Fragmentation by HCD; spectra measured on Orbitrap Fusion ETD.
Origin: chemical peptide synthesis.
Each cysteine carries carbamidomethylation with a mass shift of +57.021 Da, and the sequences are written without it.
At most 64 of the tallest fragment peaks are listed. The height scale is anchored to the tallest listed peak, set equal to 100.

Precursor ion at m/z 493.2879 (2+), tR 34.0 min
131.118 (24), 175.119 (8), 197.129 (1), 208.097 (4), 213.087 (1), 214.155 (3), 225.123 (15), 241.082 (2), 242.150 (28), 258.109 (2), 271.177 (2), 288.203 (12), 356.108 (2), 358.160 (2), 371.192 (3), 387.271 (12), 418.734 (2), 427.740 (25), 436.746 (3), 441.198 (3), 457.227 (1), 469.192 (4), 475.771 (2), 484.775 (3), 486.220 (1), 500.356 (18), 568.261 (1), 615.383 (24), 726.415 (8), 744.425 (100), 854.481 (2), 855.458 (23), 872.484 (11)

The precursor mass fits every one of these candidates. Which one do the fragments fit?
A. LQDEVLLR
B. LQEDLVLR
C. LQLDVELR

Select B (LQEDLVLR).

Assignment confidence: 0.99
Explained peaks:
- 175.119: y1
- 214.155: a2
- 225.123: b2-NH3
- 242.150: b2
- 258.109: int QE
- 271.177: y2-NH3
- 288.203: y2
- 358.160: int EDL
- 371.192: b3
- 387.271: y3
- 427.740: y7-H2O^2
- 436.746: y7^2
- 457.227: int EDLV
- 469.192: b4-NH3
- 484.775: parent-NH3^2
- 486.220: b4
- 500.356: y4
- 615.383: y5
- 726.415: y6-H2O
- 744.425: y6
- 854.481: y7-H2O
- 855.458: y7-NH3
- 872.484: y7